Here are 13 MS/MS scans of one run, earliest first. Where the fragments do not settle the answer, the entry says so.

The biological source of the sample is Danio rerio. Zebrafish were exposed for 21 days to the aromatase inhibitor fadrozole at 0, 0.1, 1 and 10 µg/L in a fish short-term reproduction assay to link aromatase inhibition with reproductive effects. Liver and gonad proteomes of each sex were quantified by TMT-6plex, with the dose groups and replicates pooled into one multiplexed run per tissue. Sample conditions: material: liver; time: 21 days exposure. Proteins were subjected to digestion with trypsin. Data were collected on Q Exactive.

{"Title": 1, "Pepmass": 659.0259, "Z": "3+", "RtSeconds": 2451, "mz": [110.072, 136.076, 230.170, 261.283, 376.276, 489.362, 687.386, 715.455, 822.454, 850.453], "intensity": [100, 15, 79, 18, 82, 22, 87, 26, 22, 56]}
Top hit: [TMT6plex]-SLQEYHIC[Carbamidomethyl]PELK[TMT6plex]
Probability correct: 90%
Marked peaks: y1 = 376.28, y2 = 489.36, y4 = 715.46, b4 = 687.39, b5 = 850.45, a5 = 822.45, immonium H = 110.07, immonium Y = 136.08, tag ion = 230.17

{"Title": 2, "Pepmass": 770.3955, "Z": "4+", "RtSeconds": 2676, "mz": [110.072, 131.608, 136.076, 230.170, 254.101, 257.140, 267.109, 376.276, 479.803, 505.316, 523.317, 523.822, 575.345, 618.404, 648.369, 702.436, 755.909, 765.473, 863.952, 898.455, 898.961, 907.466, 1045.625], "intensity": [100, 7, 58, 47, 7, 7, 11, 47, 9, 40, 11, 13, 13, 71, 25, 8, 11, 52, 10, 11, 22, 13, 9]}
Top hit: [TMT6plex]-K[TMT6plex]IEESYSTNTDSYAEHFIEK[TMT6plex]
Probability correct: 99%
Marked peaks: y1 = 376.28, y2 = 505.32, y3 = 618.40, y4 = 765.47, b4++ = 479.80, b5 = 1045.63, b5++ = 523.32, b7++ = 648.37, b9++ = 755.91, b11++ = 863.95, b12++ = 907.47, b12-H2O++ = 898.46, b12-NH3++ = 898.96, EH internal = 267.11, immonium H = 110.07, immonium Y = 136.08, tag ion = 230.17, b5++ M+1 = 523.82

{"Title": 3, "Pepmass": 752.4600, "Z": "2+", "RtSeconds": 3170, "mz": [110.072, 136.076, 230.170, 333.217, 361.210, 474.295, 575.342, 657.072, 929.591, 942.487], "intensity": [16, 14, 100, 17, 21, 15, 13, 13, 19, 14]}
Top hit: [TMT6plex]-MITPTIIK[TMT6plex]E
Probability correct: 90%
Marked peaks: y6 = 929.59, b1 = 361.21, b2 = 474.30, b3 = 575.34, a1 = 333.22, tag ion = 230.17

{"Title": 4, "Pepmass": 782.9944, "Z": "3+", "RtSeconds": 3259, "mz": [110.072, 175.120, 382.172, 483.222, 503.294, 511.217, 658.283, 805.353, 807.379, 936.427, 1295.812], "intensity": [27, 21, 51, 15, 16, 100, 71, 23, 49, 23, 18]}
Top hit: [Acetyl]-TTHEFFVDMTC[Carbamidomethyl]EGC[Carbamidomethyl]SGAVTR
Probability correct: 90%
Marked peaks: y1 = 175.12, y5 = 503.29, y8 = 807.38, y9 = 936.43, b3 = 382.17, b4 = 511.22, b5 = 658.28, b6 = 805.35, a4 = 483.22, immonium H = 110.07

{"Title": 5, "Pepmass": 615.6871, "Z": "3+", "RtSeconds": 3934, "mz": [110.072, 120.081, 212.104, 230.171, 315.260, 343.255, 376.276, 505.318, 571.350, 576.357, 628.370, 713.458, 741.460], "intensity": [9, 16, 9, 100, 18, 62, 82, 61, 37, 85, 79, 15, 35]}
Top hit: [TMT6plex]-LPMGITAENLAEK[TMT6plex]
Probability correct: 99%
Marked peaks: y1 = 376.28, y2 = 505.32, y3 = 576.36, b1 = 343.26, b3 = 571.35, b4 = 628.37, b5 = 741.46, a1 = 315.26, a5 = 713.46, tag ion = 230.17

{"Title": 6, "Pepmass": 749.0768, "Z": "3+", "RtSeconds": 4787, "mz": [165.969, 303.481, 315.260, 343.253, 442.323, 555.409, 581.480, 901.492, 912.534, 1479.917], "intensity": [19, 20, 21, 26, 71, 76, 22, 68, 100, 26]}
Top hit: [TMT6plex]-LVIGQDGIMSTPAVSC[Carbamidomethyl]VIR
Probability correct: 90%
Marked peaks: y8 = 901.49, b1 = 343.25, b2 = 442.32, b3 = 555.41, b7 = 912.53, a1 = 315.26

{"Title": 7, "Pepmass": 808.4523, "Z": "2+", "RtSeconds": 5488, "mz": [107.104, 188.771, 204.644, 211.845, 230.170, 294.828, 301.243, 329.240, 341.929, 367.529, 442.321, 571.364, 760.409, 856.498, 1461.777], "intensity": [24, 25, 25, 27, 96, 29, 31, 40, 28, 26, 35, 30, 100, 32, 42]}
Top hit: [TMT6plex]-VLEIGDSWLQAR
Probability correct: 90%
Marked peaks: y6 = 760.41, b1 = 329.24, b2 = 442.32, b3 = 571.36, b6 = 856.50, a1 = 301.24, tag ion = 230.17

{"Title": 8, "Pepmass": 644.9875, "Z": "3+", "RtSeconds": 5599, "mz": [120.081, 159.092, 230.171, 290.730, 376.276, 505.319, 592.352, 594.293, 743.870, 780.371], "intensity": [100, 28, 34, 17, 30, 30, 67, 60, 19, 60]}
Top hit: [TMT6plex]-FC[Carbamidomethyl]GWFDADLSEK[TMT6plex]
Probability correct: 90%
Marked peaks: y1 = 376.28, y2 = 505.32, y3 = 592.35, b3 = 594.29, b4 = 780.37, immonium F = 120.08, immonium W = 159.09, tag ion = 230.17

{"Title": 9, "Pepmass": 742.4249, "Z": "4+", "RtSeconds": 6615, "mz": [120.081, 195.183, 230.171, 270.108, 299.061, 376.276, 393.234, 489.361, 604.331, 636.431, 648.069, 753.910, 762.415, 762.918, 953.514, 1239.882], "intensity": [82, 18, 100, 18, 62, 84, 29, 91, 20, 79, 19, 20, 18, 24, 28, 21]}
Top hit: [TMT6plex]-YPNFGEAASK[TMT6plex]PDGLAVVGVFLK[TMT6plex]
Probability correct: 90%
Marked peaks: y1 = 376.28, y2 = 489.36, y3 = 636.43, b1 = 393.23, b3 = 604.33, b10++ = 762.42, b14++ = 953.51, b10-NH3++ = 753.91, PDG internal = 270.11, immonium F = 120.08, tag ion = 230.17, b10++ M+1 = 762.92

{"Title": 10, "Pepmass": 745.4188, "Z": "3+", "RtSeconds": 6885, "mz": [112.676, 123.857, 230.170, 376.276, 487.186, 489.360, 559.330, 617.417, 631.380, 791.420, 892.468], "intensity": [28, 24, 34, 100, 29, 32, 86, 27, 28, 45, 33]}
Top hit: [TMT6plex]-ESLMTTLQQEVQQLK[TMT6plex]
Probability correct: 90%
Marked peaks: y1 = 376.28, y2 = 489.36, y3 = 617.42, b3 = 559.33, b5 = 791.42, b6 = 892.47, tag ion = 230.17

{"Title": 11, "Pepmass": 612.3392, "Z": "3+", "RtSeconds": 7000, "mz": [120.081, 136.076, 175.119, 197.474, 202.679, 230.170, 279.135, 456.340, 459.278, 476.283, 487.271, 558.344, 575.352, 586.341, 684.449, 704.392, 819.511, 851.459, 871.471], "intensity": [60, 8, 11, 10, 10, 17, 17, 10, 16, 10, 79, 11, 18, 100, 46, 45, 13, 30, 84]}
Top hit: [TMT6plex]-AGEVLGDLFEVSTIR
Probability correct: 99%
Marked peaks: y1 = 175.12, y4 = 476.28, y5 = 575.35, y6 = 704.39, y7 = 851.46, b3 = 487.27, b4 = 586.34, b7 = 871.47, a3 = 459.28, a4 = 558.34, immonium F = 120.08, tag ion = 230.17

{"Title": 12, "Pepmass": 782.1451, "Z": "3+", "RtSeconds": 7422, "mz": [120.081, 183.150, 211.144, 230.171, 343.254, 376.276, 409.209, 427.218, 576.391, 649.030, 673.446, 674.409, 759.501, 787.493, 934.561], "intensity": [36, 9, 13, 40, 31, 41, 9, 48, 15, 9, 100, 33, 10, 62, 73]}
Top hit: [TMT6plex]-IPSFIFPLTDLVVPSIK[TMT6plex]
Probability correct: 90%
Marked peaks: y1 = 376.28, y3 = 576.39, y4 = 673.45, b1 = 343.25, b4 = 674.41, b5 = 787.49, b6 = 934.56, a5 = 759.50, PL-CO internal = 183.15, PL internal = 211.14, PLTD internal = 427.22, immonium F = 120.08, tag ion = 230.17

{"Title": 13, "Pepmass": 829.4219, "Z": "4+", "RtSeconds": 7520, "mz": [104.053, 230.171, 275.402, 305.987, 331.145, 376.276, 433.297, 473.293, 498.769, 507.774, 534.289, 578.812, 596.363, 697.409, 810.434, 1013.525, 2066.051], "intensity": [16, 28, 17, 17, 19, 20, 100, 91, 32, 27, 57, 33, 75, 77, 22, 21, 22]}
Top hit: [TMT6plex]-TAAPGGGSVSAAIAAMGAALGC[Carbamidomethyl]MVGQMTYGK[TMT6plex]
Probability correct: 60%
Marked peaks: y1 = 376.28, y2 = 433.30, y3 = 596.36, y4 = 697.41, y7 = 1013.53, b3 = 473.29, b8-H2O = 810.43, LGC[Carbamidomethyl] internal = 331.15, immonium M = 104.05, tag ion = 230.17